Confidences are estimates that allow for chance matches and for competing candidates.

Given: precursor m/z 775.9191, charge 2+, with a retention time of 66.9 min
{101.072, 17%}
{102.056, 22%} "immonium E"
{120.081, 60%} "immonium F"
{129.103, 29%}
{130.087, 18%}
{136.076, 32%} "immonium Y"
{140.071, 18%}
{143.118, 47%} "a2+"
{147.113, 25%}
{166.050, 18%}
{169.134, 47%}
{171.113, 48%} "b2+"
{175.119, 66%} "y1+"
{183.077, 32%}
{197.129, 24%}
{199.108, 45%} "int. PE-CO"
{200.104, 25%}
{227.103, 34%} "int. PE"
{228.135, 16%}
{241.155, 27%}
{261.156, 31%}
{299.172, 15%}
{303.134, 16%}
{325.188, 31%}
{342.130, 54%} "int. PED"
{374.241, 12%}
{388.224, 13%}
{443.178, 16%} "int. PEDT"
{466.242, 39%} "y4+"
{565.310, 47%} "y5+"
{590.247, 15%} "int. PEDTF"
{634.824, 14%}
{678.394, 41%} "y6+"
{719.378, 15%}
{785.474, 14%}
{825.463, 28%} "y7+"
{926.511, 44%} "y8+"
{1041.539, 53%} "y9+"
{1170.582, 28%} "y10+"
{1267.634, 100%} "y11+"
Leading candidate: GLLPEDTFIVGYAR - very high
Mods: none
Chemical formula: C72H111N17O21
Theoretical neutral mass: 1549.8140 Da
Share of listed intensity explained: 64%
Backbone bonds with an ion: 10 of 13
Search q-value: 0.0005
From protein: Glucose-6-phosphate 1-dehydrogenase (G6PD, F7DMG5)
Location: 99-112
Peptide ends: one end was not made by the enzyme

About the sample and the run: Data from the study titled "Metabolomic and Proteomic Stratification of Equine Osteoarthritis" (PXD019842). Species of origin: Equus caballus. Sample details: material: synovial fluid; extract: ProteoMiner depleted. The sample was digested using trypsin. Spectrometer: Q Exactive.